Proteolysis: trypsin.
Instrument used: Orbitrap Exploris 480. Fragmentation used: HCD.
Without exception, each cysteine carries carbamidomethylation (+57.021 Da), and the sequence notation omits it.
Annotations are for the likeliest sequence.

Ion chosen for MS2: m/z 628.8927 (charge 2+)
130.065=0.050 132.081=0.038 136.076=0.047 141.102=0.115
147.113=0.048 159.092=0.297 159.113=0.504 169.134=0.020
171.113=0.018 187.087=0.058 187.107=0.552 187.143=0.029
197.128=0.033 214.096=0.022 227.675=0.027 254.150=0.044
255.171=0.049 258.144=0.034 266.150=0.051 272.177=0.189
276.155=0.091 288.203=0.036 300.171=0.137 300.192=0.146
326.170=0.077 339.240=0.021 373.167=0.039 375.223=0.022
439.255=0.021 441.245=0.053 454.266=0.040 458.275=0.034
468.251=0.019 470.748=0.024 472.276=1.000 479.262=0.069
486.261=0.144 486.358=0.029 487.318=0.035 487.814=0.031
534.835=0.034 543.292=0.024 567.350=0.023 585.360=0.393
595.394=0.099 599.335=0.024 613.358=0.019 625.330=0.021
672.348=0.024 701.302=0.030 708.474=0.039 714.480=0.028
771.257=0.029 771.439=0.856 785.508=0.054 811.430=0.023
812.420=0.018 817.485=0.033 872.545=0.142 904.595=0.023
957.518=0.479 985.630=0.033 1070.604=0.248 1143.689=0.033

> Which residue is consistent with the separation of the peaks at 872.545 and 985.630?
The peaks are 113.085 apart, matching leucine or isoleucine (L/I) with residue mass 113.084.

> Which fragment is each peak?
147.113 is y1; 171.113 is b2; 254.150 is b3-H2O; 454.266 is b5-H2O; 472.276 is b5; 486.358 is y4; 534.835 is y10-H2O^2+; 714.480 is y6; 771.439 is b8; 785.508 is y7; 872.545 is y8; 985.630 is y9; 1143.689 is y11

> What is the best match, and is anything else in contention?
* LGTLSALDILIK (99%)
Probable co-eluting peptide: SVLWWLPVEK, charge 2, m/z 628.86; its peaks: 187.107 is b2; 276.155 is y2; 300.192 is b3; 375.223 is y3; 585.360 is y5; 672.348 is b5; 957.518 is y7; 1070.604 is y8